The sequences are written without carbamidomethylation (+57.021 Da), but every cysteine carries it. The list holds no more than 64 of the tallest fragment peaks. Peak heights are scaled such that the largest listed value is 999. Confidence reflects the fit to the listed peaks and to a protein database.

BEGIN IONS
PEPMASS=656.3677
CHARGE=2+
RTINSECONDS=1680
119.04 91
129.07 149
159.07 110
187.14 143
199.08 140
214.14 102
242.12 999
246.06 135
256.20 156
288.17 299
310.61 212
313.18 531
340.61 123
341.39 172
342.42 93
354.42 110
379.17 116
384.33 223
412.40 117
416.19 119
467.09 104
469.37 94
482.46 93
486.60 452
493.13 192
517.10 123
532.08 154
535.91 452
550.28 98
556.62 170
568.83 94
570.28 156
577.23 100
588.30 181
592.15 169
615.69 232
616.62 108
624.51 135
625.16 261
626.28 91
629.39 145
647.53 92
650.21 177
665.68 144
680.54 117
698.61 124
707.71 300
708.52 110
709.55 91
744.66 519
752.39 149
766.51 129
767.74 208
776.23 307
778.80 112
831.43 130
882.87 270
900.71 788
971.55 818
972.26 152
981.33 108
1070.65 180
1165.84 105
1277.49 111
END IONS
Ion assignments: y6 (629.39), y7 (744.66), y9 (900.71), y10 (971.55), y10 2+ (486.60), y11 (1070.65), y11 2+ (535.91), b2 (129.07), b3 (242.12), b4 (341.39), b5 (412.40), b6 (469.37), y5-H2O (482.46), a3 (214.14), a4 (313.18), a5 (384.33), b13 or y12-H2O (1165.84), precursor-H2O 2+ (647.53)
Putative IDs: {"GALVAGVDEKGPAK": "99%"}
Modified residues: none
Explained intensity: 46%
Backbone bonds with an ion: 7 of 13
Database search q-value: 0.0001

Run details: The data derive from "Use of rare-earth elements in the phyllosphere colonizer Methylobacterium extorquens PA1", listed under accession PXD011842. This one is from Methylorubrum extorquens PA1. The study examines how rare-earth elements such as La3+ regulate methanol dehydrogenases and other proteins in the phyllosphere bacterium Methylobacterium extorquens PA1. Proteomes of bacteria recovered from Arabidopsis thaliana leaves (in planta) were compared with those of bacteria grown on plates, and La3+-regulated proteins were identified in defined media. Sample conditions: strain: PA1; material: bacterial cells. Protease used: trypsin. MS/MS on Orbitrap Fusion, fragmentation by HCD. Fragment masses are of low resolution, good to about 0.5 m/z.